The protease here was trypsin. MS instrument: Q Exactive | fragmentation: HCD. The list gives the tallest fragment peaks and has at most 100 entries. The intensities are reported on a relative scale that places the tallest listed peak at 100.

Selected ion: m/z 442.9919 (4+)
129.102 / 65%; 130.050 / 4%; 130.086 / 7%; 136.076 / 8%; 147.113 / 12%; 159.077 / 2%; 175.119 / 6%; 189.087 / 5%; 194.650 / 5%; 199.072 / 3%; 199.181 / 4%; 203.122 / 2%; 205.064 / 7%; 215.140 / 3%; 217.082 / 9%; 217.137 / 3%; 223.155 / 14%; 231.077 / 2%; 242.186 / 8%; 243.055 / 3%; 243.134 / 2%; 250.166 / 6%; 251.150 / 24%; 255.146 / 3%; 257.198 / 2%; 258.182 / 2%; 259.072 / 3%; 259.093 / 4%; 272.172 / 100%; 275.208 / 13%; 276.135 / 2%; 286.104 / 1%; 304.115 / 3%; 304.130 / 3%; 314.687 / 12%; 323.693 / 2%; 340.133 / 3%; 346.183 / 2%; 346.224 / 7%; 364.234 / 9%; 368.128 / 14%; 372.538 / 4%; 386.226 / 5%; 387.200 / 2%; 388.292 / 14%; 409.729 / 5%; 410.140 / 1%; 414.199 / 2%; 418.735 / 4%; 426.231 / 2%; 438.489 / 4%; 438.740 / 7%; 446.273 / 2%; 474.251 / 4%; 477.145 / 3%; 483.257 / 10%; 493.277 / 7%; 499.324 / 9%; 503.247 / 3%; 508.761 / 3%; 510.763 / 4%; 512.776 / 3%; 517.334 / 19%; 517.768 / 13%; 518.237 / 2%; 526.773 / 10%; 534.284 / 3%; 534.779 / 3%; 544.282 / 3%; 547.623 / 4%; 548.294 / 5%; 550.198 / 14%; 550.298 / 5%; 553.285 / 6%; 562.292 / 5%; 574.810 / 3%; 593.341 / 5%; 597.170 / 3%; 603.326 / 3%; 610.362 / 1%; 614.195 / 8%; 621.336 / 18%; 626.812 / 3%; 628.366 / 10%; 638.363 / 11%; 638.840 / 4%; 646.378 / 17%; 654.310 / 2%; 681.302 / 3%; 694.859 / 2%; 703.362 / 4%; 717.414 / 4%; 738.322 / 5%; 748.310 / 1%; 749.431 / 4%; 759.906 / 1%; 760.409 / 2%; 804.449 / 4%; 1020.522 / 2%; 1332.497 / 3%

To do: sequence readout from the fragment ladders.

Since the precursor at m/z 442.9919 has charge 4+, its neutral mass is 1767.938 Da.

y ladder, starting at 19.018 for water plus a proton, read from the C-terminus:
y1 147.113: +128.095 = K
y2 275.208: +128.095 = K
y3 388.292: +113.084 = L/I
y4 517.334: +129.042 = E
y5 646.378: +129.044 = E
y6 717.414: +71.036 = A
y7 804.449: +87.035 = S
y9 1020.522: +216.073 = possibly D + T, or E + S (order not shown)
MH+ - last y ion: 748.42 = an unresolved gap

The b series is read from the N-terminus and starts from a proton (1.007):
b2 251.150: +250.143 = possibly H + L/I (order not shown)
b3 364.234: +113.084 = L/I
b4 493.277: +129.043 = E
b5 550.298: +57.021 = G
b6 621.336: +71.038 = A
b7 749.431: +128.095 = K

Reading, N- to C-terminus: {250.143}LEGAK{216.073}SAEELKK (unresolved stretches are given as masses). Mass does not tell L from I, so L stands for either.

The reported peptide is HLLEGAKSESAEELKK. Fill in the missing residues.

HL weighs 250.143, for the gap of 250.143.
SE weighs 216.075, for the gap of 216.073.
Calculated mass 1767.937 Da; observed 1767.938 Da.

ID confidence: 0.99
Interpreted peaks: 129.10 y(1)-H2O, 130.09 y(1)-NH3, 147.11 y(1), 159.08 internal-SA, 189.09 internal-SE-CO, 194.65 y(3)++, 199.07 internal-SE-H2O, 215.14 internal-LE-CO, 217.08 internal-SE, 223.16 a(2), 242.19 internal-LK, 243.13 internal-LE, 250.17 y(4)-H2O++, 251.15 b(2), 257.20 y(2)-H2O, 258.18 y(2)-NH3, 259.09 internal-EE, 275.21 y(2), 286.10 internal-SES-H2O, 304.12 internal-SES, 314.69 y(5)-H2O++, 323.69 y(5)++, 346.22 b(3)-H2O, 364.23 b(3), 388.29 y(3), 409.73 b(8)-H2O++, 418.74 b(8)++, 426.23 y(12)+++, 438.49 parent-H2O++++, 438.74 parent-H2O++++ isotope, 474.25 b(9)-H2O++, 483.26 b(9)++, 493.28 b(4), 499.32 y(4)-H2O, 510.76 y(9)++, 517.33 y(4), 517.77 b(10)-H2O++, 526.77 b(10)++, 550.30 b(5), 553.29 b(11)-H2O++, 562.29 b(11)++, 574.81 y(10)++, 593.34 a(6), 603.33 b(6)-H2O, 621.34 b(6), 626.81 b(12)++, 628.37 y(5)-H2O, 638.84 y(12)++, 646.38 y(5), 703.36 y(13)++, 717.41 y(6), 749.43 b(7), 759.91 y(14)++, 760.41 y(14)++ isotope, 804.45 y(7), 1020.52 y(9)